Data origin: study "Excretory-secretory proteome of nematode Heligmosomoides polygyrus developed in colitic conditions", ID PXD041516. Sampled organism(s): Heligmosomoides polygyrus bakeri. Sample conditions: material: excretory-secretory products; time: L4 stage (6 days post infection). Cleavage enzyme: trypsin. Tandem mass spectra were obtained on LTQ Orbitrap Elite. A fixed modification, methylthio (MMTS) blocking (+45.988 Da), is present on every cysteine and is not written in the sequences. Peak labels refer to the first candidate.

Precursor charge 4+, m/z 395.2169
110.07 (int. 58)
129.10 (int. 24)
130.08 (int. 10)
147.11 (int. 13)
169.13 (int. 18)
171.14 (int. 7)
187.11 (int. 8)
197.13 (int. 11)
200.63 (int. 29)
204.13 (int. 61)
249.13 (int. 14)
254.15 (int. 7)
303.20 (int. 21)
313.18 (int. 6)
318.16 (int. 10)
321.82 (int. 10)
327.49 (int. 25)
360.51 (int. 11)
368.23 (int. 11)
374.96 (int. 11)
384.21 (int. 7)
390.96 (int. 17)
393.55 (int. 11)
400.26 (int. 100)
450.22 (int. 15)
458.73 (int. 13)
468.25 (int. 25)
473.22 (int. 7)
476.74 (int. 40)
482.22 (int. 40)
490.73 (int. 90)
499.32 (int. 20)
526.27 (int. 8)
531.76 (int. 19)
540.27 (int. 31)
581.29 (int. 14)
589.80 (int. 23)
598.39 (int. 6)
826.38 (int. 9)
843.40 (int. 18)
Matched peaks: y1+ +K (147.11) | y2+ +G (204.13) | y3+ +V (303.20) | y4+ +P (400.26) | y4++ (200.63) | y5+ +V (499.32) | y6+ +V (598.39) | y7++ +H (368.23) | b7+ (843.40) | b8++ +H (490.73) | b8+++ (327.49) | b9++ +V (540.27) | b9+++ (360.51) | b10++ +V (589.80) | y1-H2O+ (129.10) | y2-NH3+ (187.11) | b2-NH3+ (249.13) | b7-NH3+ (826.38) | b8-NH3++ (482.22) | b9-NH3++ (531.76) | b10-NH3++ (581.29) | p-NH3++++ (390.96) | int VP (197.13) | int PVG (254.15) | H immonium (110.07)
Putative IDs:
- KHTM[Oxidation]ESLHVVPVGK - 0.70